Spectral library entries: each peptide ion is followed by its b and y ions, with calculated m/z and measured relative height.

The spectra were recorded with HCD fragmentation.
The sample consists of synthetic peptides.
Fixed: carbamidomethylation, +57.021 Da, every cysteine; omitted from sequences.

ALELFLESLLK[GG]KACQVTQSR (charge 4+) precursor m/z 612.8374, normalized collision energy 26
185.128 : 59 = b_2+; 314.171 : 26 = b_3+; 491.257 : 18 = y_4+; 539.277 : 13 = y_9++; 544.966 : 8 = y_13+++
574.324 : 6 = b_5+; 590.326 : 10 = y_5+; 625.675 : 20 = y_15+++; 653.364 : 72 = b_16+++; 660.346 : 28 = y_10++
674.698 : 61 = y_16+++; 712.393 : 45 = y_17+++; 716.888 : 40 = y_11++; 718.384 : 13 = y_6+; 755.407 : 100 = y_18+++
773.430 : 10 = y_12++; 793.102 : 10 = y_19+++; 816.946 : 52 = y_13++; 878.415 : 10 = y_7+; 881.467 : 55 = y_14++
938.009 : 46 = y_15++; 1011.544 : 26 = y_16++

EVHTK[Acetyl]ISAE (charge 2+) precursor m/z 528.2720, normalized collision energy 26
148.060 : 100 = y_1+; 219.098 : 55 = y_2+; 306.130 : 25 = y_3+; 319.169 : 4 = b_5++; 366.177 : 5 = b_3+
375.711 : 8 = b_6++; 419.227 : 17 = b_7++; 454.745 : 9 = b_8++; 467.225 : 5 = b_4+; 637.330 : 35 = b_5+
750.414 : 71 = b_6+; 837.446 : 48 = b_7+; 908.484 : 30 = b_8+

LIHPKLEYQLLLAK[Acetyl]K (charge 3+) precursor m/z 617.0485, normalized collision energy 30
147.113 : 14 = y_1+; 227.175 : 19 = b_2+; 307.715 : 4 = y_5++; 317.218 : 38 = y_2+; 364.234 : 76 = b_3+
388.255 : 62 = y_3+; 416.258 : 1 = b_7++; 497.790 : 7 = b_8++; 501.340 : 100 = y_4+; 509.818 : 3 = y_8++
561.819 : 32 = b_9++; 589.382 : 3 = b_5+; 614.424 : 100 = y_5+; 618.361 : 31 = b_10++; 674.903 : 10 = b_11++
694.929 : 6 = y_11++; 702.466 : 4 = b_6+; 727.508 : 71 = y_6+; 731.445 : 4 = b_12++; 743.456 : 82 = y_12++
811.985 : 30 = y_13++; 831.509 : 12 = b_7+; 855.566 : 13 = y_7+; 994.572 : 8 = b_8+; 1018.630 : 8 = y_8+
1122.631 : 14 = b_9+; 1147.672 : 4 = y_9+; 1235.715 : 8 = b_10+; 1260.756 : 9 = y_10+; 1348.799 : 1 = b_11+
1388.851 : 3 = y_11+

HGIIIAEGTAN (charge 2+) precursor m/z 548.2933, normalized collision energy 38
133.061 : 100 = y_1+; 195.088 : 38 = b_2+; 204.098 : 35 = y_2+; 267.674 : 2 = b_5++; 303.192 : 12 = b_6++
305.146 : 2 = y_3+; 308.172 : 60 = b_3+; 362.167 : 3 = y_4+; 367.713 : 7 = b_7++; 396.224 : 3 = b_8++
421.256 : 74 = b_4+; 446.748 : 3 = b_9++; 534.340 : 77 = b_5+; 605.377 : 69 = b_6+; 734.420 : 25 = b_7+
791.441 : 22 = b_8+; 892.489 : 8 = b_9+; 963.526 : 2 = b_10+

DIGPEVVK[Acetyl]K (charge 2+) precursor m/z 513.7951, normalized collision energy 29
147.113 : 32 = y_1+; 229.118 : 4 = b_2+; 286.140 : 88 = b_3+; 317.218 : 4 = y_2+; 371.229 : 17 = y_6++
383.193 : 8 = b_4+; 399.740 : 3 = y_7++; 416.287 : 2 = y_3+; 512.235 : 1 = b_5+; 515.355 : 1 = y_4+
611.304 : 5 = b_6+; 644.398 : 1 = y_5+; 710.372 : 2 = b_7+; 741.451 : 100 = y_6+; 798.472 : 10 = y_7+
880.477 : 6 = b_8+

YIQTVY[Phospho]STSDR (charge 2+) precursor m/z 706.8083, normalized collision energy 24
175.119 : 5 = y_1+; 277.155 : 32 = b_2+; 290.146 : 2 = y_2+; 377.178 : 6 = y_3+; 405.213 : 41 = b_3+
454.181 : 10 = y_7++; 478.226 : 4 = y_4+; 504.705 : 3 = y_8++; 506.261 : 12 = b_4+; 565.258 : 18 = y_5+
568.735 : 69 = y_9++; 605.329 : 8 = b_5+; 625.277 : 9 = y_10++; 808.287 : 97 = y_6+; 848.359 : 4 = b_6+
907.356 : 36 = y_7+; 1008.403 : 100 = y_8+; 1136.462 : 19 = y_9+

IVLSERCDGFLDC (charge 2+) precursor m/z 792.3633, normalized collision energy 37
179.048 : 100 = y_1+; 213.160 : 48 = b_2+; 294.075 : 70 = y_2+; 326.244 : 4 = b_3+; 407.159 : 6 = y_3+
413.276 : 1 = b_4+; 698.420 : 6 = b_6+; 973.477 : 29 = b_8+; 1030.499 : 20 = b_9+; 1042.408 : 6 = y_8+
1171.451 : 3 = y_9+; 1177.567 : 25 = b_10+; 1258.483 : 16 = y_10+; 1290.651 : 6 = b_11+; 1371.567 : 21 = y_11+
1405.678 : 12 = b_12+; 1470.635 : 2 = y_12+

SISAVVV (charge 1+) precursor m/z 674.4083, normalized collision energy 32
118.086 : 7 = y_1+; 201.123 : 74 = b_2+; 217.155 : 24 = y_2+; 288.155 : 39 = b_3+; 359.193 : 100 = b_4+
458.261 : 59 = b_5+; 557.329 : 7 = b_6+

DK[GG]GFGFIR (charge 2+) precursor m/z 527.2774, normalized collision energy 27
175.119 : 6 = y_1+; 288.203 : 5 = y_2+; 310.145 : 1 = b_5++; 358.172 : 17 = b_2+; 415.194 : 4 = b_3+
435.271 : 3 = y_3+; 469.764 : 21 = y_7++; 492.293 : 21 = y_4+; 562.262 : 4 = b_4+; 639.361 : 13 = y_5+
696.383 : 100 = y_6+; 766.352 : 1 = b_6+; 879.436 : 2 = b_7+